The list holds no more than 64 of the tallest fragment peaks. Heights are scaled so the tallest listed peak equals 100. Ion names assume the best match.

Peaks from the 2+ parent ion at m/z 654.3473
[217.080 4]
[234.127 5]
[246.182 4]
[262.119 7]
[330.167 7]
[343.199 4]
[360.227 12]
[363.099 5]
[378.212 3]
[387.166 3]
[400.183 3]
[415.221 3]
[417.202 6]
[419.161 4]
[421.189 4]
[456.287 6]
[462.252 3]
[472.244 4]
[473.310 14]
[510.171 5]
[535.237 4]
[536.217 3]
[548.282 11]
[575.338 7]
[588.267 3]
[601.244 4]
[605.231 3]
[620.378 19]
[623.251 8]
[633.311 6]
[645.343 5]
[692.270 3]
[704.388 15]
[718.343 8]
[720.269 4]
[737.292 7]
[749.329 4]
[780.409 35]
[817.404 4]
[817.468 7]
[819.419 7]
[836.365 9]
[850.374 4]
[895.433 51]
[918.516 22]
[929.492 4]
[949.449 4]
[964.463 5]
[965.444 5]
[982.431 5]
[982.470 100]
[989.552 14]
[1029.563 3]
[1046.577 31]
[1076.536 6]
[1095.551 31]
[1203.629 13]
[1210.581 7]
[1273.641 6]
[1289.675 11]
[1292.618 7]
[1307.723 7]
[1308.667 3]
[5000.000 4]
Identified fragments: 462.252 y4; 575.338 y5; 704.388 y6; 817.468 y7; 918.516 y8; 989.552 y9; 1046.577 y10; 262.119 b2; 234.127 a2; 645.343 parent-H2O++
Putative IDs:
  NFGATLEIVTDK, probability 99%
Formula: C58H94N14O20 | Theoretical neutral mass: 1306.6769 Da | Precursor mass error: +2.4 ppm | Cleavages seen: 7 of 11 | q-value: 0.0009 | Neutral mass: 1306.680 Da | Order not fixed by the main ion series: N1-F2, V9-K12

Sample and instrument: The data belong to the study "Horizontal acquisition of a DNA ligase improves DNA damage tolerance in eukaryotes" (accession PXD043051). The sample was obtained from Adineta vaga. Sample conditions: material: whole animal soluble protein extract. Proteins were digested with trypsin. The instrument in this experiment was timsTOF Pro.